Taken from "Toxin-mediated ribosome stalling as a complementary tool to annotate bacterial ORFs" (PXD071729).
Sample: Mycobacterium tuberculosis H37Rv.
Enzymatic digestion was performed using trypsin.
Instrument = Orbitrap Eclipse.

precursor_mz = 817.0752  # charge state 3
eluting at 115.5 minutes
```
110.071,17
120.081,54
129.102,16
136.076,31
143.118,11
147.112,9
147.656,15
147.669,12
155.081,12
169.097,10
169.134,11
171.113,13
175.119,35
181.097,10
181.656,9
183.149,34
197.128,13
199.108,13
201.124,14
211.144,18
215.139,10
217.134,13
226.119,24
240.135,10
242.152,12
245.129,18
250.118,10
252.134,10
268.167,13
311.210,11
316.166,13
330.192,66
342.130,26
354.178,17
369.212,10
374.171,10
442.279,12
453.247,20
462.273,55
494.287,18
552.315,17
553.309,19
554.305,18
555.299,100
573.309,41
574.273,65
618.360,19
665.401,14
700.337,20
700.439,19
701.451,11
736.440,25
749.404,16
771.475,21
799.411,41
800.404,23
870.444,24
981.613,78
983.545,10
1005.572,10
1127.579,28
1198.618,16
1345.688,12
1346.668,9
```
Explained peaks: 120.081 imm F | 129.102 a2 | 136.076 imm Y | 147.112 y1 | 201.124 y2-NH3 | 462.273 y4 | 618.360 y6 | 749.404 y7
First choice: VGLGVGTSPWPEDYELMGVPFAK
Posterior probability: 60%
Observed mass: 2448.204 Da